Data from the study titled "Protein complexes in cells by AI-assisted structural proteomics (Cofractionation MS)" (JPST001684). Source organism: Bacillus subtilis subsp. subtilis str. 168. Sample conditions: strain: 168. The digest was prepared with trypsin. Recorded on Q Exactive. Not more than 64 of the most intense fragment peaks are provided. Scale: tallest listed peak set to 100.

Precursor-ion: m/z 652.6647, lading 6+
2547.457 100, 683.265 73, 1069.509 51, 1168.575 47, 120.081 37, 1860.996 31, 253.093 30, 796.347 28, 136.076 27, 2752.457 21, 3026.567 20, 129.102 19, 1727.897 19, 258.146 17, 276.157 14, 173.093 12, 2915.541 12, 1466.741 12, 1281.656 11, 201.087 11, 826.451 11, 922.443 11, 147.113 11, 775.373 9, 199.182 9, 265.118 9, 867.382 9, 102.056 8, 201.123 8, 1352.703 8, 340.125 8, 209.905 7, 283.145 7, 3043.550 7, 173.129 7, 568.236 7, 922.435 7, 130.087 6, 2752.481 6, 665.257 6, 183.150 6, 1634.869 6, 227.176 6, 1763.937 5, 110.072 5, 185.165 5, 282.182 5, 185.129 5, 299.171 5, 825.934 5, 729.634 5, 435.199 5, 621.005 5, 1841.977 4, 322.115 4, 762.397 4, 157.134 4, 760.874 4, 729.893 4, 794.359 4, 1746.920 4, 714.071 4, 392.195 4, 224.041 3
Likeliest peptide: DHSLDDLAEYFQTHHIKPLALNALVFFNNRDEK
Confidence in the match: 0.99
Mods: none
Theoretical neutral mass: 3909.9438 Da
Matched intensity: 73%
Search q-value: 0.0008
From protein: Inosose isomerase (iolI, P42419)
Residues: 45-77
Neutral mass: 3909.945 Da
Order taken from the database: D1-H2, L4-D5, F11-Q12, T13-K17, A20-L21, N28-D31
Fragment assignments:
2547.457 100 ?, 683.265 73 b6, 1069.509 51 y8, 1168.575 47 y9, 120.081 37 imm(F), 1860.996 31 y16, 253.093 30 b2, 796.347 28 b7, 136.076 27 imm(Y), 2752.457 21 y23, 3026.567 20 y25-H2O, 129.102 19 y1-H2O, 1727.897 19 ?, 258.146 17 y2-H2O, 276.157 14 y2, 173.093 12 int. AE-CO, 2915.541 12 y24, 1466.741 12 y12, 1281.656 11 y10, 201.087 11 int. AE, 826.451 11 y21+++, 922.443 11 ?, 147.113 11 y1, 775.373 9 y6, 199.182 9 ?, 265.118 9 ?, 867.382 9 b8, 102.056 8 imm(E), 201.123 8 int. SL, 1352.703 8 y11, 340.125 8 b3, 209.905 7 ?, 283.145 7 ?, 3043.550 7 ?, 173.129 7 int. SL-CO, 568.236 7 b5, 922.435 7 y7, 130.087 6 y1-NH3, 2752.481 6 ?, 665.257 6 b6-H2O, 183.150 6 ?, 1634.869 6 ?, 227.176 6 ?, 1763.937 5 y15, 110.072 5 imm(H), 185.165 5 ?, 282.182 5 int. PLA, 185.129 5 int. LA, 299.171 5 int. ALN, 825.934 5 y14++, 729.634 5 ?, 435.199 5 b4-H2O, 621.005 5 y16+++, 1841.977 4 ?, 322.115 4 b3-H2O, 762.397 4 ?, 157.134 4 int. LA-CO, 760.874 4 ?, 729.893 4 ?, 794.359 4 ?, 1746.920 4 y15-NH3, 714.071 4 ?, 392.195 4 ?, 224.041 3 ?